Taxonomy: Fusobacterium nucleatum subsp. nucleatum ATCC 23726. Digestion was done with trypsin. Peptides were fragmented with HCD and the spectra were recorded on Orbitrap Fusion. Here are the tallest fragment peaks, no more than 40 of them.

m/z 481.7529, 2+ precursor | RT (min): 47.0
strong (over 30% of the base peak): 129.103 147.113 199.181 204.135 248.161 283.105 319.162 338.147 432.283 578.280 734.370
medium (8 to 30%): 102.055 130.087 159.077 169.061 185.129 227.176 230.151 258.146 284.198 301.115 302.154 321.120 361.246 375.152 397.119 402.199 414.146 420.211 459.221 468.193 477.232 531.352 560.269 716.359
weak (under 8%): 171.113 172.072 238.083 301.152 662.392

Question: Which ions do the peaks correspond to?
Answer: {"b3-H2O+": 283.105, "y2+": 248.161, "y4+": 432.283, "y1-H2O+": 129.103, "y1+": 147.113, "y5+": 531.352, "y3+": 361.246, "internal VAI": 284.198, "y2-H2O+": 230.151, "b2-H2O+": 169.061, "y1-NH3+": 130.087, "b4-H2O+": 414.146, "internal AI": 185.129, "internal MVA": 302.154, "a1+": 102.055, "a2+": 159.077, "b3+": 301.115, "internal GN": 172.072, "internal VA": 171.113, "y6+": 662.392}

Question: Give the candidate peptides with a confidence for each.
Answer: EGNMVAITK, probability 99%

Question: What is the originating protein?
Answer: Glutathione hydrolase proenzyme (ggt, D5REI2), residues 407 to 415.

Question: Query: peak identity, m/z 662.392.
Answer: The signal at m/z 662.392 corresponds to y6+, namely the last 6 residues (MVAITK), charge 1+.

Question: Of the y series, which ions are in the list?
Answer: y1, y2, y3, y4, y5 and y6.